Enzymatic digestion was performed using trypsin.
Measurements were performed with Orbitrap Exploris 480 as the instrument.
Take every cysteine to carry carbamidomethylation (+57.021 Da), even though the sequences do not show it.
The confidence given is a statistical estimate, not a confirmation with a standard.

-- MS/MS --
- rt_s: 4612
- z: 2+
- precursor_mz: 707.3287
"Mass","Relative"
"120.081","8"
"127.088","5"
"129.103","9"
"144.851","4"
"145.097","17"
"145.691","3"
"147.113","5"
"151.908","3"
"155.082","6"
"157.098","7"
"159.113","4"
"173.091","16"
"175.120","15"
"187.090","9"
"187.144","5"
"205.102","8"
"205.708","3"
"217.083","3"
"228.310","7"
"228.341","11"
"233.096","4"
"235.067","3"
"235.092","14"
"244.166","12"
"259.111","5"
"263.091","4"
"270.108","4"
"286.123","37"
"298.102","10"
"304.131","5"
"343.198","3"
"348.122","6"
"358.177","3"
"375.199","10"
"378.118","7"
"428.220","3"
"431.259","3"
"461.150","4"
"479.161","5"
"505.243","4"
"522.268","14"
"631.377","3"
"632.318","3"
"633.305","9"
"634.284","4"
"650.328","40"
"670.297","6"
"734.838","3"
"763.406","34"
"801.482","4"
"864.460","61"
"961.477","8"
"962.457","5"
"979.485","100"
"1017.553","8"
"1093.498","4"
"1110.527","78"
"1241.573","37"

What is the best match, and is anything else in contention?
ATMMDTIQFAER
Probability: 99%

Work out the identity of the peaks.
mz,ion
175.120,y1
375.199,y3
522.268,y4
650.328,y5
763.406,y6
864.460,y7
979.485,y8
1110.527,y9
1241.573,y10
173.091,b2
304.131,b3
358.177,y3-NH3
505.243,y4-NH3
632.318,y5-H2O
633.305,y5-NH3
961.477,y8-H2O
962.457,y8-NH3
1093.498,y9-NH3
155.082,b2-H2O
286.123,b3-H2O
145.097,a2
205.102,internal-TM-CO
217.083,internal-DT
233.096,internal-TM
235.092,internal-MM-CO
263.091,internal-MM
343.198,internal-TIQ
348.122,internal-MDT
378.118,internal-MMD
479.161,internal-TMMD
120.081,immonium F

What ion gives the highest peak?
The ion y8 gives the peak at m/z 979.485; it corresponds to the last 8 residues (DTIQFAER), charge 1+.

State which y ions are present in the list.
y1, y3, y4, y5, y6, y7, y8, y9 and y10.

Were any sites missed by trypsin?
No, none.